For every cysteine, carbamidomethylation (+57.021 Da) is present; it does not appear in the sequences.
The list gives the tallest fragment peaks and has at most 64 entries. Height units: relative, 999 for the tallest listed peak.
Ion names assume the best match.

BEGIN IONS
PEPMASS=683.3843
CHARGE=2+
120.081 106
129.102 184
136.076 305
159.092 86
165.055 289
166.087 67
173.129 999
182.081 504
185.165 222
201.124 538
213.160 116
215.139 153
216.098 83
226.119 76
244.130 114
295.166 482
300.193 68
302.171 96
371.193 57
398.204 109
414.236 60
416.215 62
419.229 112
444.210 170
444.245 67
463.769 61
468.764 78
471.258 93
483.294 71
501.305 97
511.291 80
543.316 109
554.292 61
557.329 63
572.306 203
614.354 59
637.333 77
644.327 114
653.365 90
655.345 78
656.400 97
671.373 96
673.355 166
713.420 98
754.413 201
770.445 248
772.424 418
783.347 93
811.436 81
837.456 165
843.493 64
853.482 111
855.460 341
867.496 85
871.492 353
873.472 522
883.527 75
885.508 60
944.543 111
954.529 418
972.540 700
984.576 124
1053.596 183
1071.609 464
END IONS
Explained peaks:
- y1, 182.081
- y2, 295.166
- b2, 201.124
- b3, 302.171
- b5, 416.215
- b7, 644.327
- b8, 772.424
- b9, 873.472
- b10, 972.540
- b11, 1071.609
- b5-H2O, 398.204
- b6-H2O, 511.291
- b8-H2O, 754.413
- b9-H2O, 855.460
- b10-H2O, 954.529
- b11-H2O, 1053.596
- a2, 173.129
- a10, 944.543
- VL-CO internal, 185.165
- VL internal, 213.160
- LT internal, 215.139
- TGG internal, 216.098
- DK internal, 244.130
- TVV internal, 300.193
- GIDK internal, 414.236
- DKTV internal, 444.245
- immonium Y, 136.076
Proposed sequence: SLTGGIDKTVVLY [99%]
PTMs: none | Precursor error: -0.8 ppm | Matched intensity: 64% | Bond coverage: 9 of 12 | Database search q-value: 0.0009 | Source protein: Pre-mRNA-processing factor 19 (prp-19, Q10051) | Observed mass: 1364.754 Da | Stretches of unproven order: S1-L2, I6-D7

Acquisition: Sampled organism(s): Caenorhabditis elegans. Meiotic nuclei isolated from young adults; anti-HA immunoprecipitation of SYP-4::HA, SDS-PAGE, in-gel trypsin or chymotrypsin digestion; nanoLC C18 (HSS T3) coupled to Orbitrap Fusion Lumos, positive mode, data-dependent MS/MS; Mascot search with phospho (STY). Experimental condition: strain: syp-4::ha(ie29); gfp::cosa-1(meIs8); genotype: HA-tagged SYP-4, GFP-tagged COSA-1; material: meiotic nuclei from germline; time: young adult (48 hours after L1); medium: peptone-enriched nematode growth medium with E. coli OP50; treatment: bait: anti-HA antibody (SYP-4::HA); extract: anti-HA immunoprecipitation, in-gel digestion. The digesting enzyme was chymotrypsin.